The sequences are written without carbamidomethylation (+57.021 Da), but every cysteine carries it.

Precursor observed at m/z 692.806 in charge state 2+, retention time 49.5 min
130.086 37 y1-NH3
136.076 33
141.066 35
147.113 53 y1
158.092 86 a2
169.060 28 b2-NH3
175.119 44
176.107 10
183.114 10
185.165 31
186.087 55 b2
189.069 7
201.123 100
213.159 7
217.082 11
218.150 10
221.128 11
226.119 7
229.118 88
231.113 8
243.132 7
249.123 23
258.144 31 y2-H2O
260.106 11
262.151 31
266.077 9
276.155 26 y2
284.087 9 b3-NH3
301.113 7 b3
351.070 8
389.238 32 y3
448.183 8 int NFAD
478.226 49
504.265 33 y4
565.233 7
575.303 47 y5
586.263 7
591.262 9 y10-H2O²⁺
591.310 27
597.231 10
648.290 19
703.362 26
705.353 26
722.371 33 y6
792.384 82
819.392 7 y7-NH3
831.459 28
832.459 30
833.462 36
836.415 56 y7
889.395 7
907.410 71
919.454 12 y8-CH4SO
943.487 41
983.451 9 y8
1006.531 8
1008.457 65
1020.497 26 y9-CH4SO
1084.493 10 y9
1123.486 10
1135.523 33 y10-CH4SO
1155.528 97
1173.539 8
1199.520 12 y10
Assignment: NADTM[+15.9949]NFADIEK, 99%
Mods: oxidation on M5; Chemical formula: C57H89N15O23S; Calculated monoisotopic mass: 1383.5976 Da; Bond coverage: 10 of 11; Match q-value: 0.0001; Protein: dihydrolipoyllysine-residue succinyltransferase (KK1_006050, A0A151U2A3); Residues: 345-356; Taxon: Cajanus cajan; Measured neutral mass: 1383.597 Da

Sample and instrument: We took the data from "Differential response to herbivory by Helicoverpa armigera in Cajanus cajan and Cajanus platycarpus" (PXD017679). The sample was obtained from Cajanus cajan. Sample details: material: leaf. The protein sample was treated with trypsin for digestion. Mass spectrometer used: Q Exactive HF.